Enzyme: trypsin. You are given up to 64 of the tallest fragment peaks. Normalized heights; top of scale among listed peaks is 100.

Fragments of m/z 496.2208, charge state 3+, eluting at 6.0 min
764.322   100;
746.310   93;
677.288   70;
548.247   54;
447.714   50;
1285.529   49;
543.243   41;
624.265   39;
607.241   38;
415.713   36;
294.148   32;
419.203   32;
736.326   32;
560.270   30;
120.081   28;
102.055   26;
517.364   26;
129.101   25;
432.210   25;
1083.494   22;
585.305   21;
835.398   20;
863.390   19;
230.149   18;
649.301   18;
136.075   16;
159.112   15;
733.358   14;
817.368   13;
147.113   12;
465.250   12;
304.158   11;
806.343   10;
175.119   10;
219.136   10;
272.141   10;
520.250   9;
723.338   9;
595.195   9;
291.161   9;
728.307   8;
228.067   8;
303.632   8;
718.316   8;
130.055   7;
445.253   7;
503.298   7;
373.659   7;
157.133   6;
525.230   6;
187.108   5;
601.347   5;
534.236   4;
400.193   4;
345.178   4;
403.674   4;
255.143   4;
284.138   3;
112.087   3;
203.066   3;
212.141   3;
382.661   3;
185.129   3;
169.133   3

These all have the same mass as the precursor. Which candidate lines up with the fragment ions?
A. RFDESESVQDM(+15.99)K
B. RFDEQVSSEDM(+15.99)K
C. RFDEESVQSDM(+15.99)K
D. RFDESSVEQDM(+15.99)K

C = RFDEESVQSDM(+15.99)K. A count of matched b and y ions gives 7 for A, 4 for B, 10 for C and 4 for D.

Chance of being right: 0.99
Annotated peaks: b6 at 764.322, b6-H2O at 746.310, b5 at 677.288, b4 at 548.247, y5 at 624.265, y5-NH3 at 607.241, y2 at 294.148, b3 at 419.203, a6 at 736.326, y5-CH4SO at 560.270, imm. F at 120.081, imm. E at 102.055, y1-H2O at 129.101, y4-CH4SO at 432.210, a7 at 835.398, b7 at 863.390, y2-CH4SO at 230.149, int(SV-CO) at 159.112, y1 at 147.113, a4 at 520.250, y6 at 723.338, y5-H2O(2+) at 303.632, b6-H2O(2+) at 373.659, int(SV) at 187.108, y3-CH4SO at 345.178, imm. R-NH3 at 112.087, int(SD) at 203.066, b6(2+) at 382.661